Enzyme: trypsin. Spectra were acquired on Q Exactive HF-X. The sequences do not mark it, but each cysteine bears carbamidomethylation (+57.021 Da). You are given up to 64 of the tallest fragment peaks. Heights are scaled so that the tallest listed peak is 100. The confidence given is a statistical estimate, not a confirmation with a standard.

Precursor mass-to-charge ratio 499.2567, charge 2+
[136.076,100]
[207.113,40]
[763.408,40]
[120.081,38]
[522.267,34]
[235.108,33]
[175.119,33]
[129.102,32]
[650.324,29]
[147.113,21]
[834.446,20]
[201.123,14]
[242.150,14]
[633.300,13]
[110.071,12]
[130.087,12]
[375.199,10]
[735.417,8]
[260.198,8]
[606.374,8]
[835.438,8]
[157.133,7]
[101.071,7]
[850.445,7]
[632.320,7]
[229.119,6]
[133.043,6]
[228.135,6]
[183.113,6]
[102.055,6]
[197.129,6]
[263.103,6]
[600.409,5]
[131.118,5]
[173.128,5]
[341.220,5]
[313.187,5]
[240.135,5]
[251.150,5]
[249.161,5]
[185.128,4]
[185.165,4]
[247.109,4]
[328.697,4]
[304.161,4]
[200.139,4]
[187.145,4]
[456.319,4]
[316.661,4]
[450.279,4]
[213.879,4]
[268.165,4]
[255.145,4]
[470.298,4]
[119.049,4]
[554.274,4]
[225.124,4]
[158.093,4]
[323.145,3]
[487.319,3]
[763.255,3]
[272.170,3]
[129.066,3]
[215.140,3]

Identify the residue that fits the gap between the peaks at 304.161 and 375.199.
The separation is 71.038, consistent with alanine (A) at residue mass 71.037.

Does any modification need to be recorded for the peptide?
No modifications to list.

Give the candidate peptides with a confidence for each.
YALQFAER (near certain)

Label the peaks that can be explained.
  101.071 Imm-Q
  102.055 Imm-E
  120.081 Imm-F
  136.076 Imm-Y
  157.133 internal AL-CO
  158.093 y1-NH3
  175.119 y1
  185.128 internal AL
  207.113 a2
  235.108 b2
  242.150 internal LQ
  304.161 y2
  313.187 internal ALQ
  316.661 y5-H2O(2+)
  375.199 y3
  522.267 y4
  632.320 y5-H2O
  633.300 y5-NH3
  650.324 y5
  763.408 y6
  834.446 y7

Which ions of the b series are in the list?
b2.

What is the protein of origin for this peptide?
Peroxisomal multifunctional enzyme type 2 (DPMN_113046, A0A9D4KHP8, Dreissena polymorpha), residues 25 to 32.

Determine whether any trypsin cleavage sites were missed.
It has none.